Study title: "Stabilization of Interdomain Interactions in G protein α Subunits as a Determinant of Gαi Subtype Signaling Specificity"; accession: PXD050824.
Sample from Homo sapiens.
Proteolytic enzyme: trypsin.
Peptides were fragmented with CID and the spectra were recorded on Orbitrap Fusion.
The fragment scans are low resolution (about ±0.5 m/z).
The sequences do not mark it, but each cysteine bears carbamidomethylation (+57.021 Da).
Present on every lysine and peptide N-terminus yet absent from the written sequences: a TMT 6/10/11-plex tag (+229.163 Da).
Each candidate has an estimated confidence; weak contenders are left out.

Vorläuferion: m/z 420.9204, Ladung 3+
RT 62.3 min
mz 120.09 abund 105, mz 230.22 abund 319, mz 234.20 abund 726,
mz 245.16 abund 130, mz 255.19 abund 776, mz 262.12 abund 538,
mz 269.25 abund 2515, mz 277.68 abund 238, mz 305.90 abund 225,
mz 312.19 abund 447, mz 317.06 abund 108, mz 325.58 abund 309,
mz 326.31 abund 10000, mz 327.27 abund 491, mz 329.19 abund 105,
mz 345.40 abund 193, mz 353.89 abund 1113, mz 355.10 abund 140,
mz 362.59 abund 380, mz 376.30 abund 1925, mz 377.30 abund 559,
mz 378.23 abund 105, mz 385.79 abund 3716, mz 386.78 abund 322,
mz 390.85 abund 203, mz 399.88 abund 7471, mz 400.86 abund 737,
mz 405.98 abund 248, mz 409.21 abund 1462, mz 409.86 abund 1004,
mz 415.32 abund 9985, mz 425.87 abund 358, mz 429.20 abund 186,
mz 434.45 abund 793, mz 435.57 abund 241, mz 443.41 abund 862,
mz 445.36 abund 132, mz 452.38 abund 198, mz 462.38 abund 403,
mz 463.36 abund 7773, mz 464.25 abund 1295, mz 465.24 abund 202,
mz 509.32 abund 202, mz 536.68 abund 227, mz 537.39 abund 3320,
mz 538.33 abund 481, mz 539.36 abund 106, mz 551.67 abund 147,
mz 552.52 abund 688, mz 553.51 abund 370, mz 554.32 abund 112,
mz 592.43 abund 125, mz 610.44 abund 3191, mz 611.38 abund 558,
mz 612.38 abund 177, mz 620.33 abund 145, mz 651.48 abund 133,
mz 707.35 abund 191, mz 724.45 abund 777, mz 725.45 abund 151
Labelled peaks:
376.30: y1 +K
610.44: y3 +SF
326.31: b4++
443.41: b6++ +SF
415.32: precursor-H2O+++
377.30: y1 isotope
611.38: y3 isotope
Best candidate: NGHLSFK
Probability: 75%
Could also be: NGHLFSK (10%); anything else (15%)
Two adjacent residues could be the other way round.